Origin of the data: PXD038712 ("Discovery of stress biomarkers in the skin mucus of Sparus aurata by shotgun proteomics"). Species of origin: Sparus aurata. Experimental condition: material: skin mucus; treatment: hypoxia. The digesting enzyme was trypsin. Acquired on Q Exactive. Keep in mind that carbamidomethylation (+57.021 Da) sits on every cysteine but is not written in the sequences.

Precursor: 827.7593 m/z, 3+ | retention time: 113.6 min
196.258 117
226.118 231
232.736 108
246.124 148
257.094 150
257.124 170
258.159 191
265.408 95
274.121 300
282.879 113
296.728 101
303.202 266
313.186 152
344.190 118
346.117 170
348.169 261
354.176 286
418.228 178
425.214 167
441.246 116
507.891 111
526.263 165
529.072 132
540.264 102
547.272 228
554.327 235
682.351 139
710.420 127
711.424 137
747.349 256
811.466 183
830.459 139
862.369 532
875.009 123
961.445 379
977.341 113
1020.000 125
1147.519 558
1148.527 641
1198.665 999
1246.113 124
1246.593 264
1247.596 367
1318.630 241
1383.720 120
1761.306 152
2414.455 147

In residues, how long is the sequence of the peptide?
Length: 23 residues.

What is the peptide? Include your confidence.
ALQQLGVTPQQAVWVDAEEDGVK
Confidence in the match: 99%
Competing matches: none

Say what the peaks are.
* 303.202 = y3+
* 313.186 = b3+
* 354.176 = int(PQQ)
* 418.228 = y4+
* 425.214 = int(PQQA)
* 441.246 = b4+
* 547.272 = y5+
* 554.327 = b5+
* 710.420 = b7+
* 747.349 = y7+
* 811.466 = b8+
* 862.369 = y8+
* 961.445 = y9+
* 1147.519 = y10+
* 1148.527 = y10+ iso1
* 1246.593 = y11+
* 1247.596 = y11+ iso1

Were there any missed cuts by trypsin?
The peptide contains none.

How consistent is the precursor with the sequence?
Theory gives m/z 827.7588; the error is then +0.5 ppm.

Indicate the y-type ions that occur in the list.
y3, y4, y5, y7, y8, y9, y10 and y11.